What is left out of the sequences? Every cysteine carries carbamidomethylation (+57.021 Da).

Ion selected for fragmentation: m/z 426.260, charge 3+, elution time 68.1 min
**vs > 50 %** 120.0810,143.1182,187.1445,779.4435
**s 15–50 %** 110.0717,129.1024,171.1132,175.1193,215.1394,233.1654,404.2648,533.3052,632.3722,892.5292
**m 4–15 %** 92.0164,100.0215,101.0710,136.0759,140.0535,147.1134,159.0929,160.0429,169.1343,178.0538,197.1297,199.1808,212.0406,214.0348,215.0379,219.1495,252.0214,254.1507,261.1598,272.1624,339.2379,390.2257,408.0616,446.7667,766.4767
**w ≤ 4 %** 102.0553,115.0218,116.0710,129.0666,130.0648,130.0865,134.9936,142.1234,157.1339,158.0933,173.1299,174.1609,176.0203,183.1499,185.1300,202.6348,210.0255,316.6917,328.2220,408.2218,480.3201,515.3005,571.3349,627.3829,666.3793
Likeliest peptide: GLTIIFVETKR - firm, 99%
Calculated mass: 1275.7551 Da
Share of listed intensity explained: 69%
Bonds covered: 8 of 10
Protein's organism: Toxoplasma gondii
Residues the ladder does not order: G1-L2, T9-K10
Ion assignments:
143.1182	a2
187.1445	int. LT-CO
120.0810	immonium F
779.4435	y6
632.3722	y5
533.3052	y4
175.1193	y1
215.1394	int. LT
892.5292	y7
233.1654	int. IF-CO
404.2648	y3
171.1132	b2
261.1598	int. IF
390.2257	y6(2+)
254.1507	b3-H2O
272.1624	b3
446.7667	y7(2+)
197.1297	int. LT-H2O
627.3829	b6-H2O
102.0553	immonium E
202.6348	y3(2+)
480.3201	b5-H2O
328.2220	int. LTI
316.6917	y5(2+)
515.3005	y4-H2O
158.0933	y1-NH3

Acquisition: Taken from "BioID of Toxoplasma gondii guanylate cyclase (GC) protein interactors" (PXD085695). The analysed material came from Toxoplasma gondii RH. Sample conditions: strain: RH; material: tachyzoites (purified from human foreskin fibroblasts); treatment: biotin 160 µM; time: 18 h; medium: D10 medium on human foreskin fibroblasts; extract: streptavidin pull-down of biotinylated proteins, on-bead trypsin digest. Protease used: trypsin. The experiment used Q Exactive as its mass spectrometer.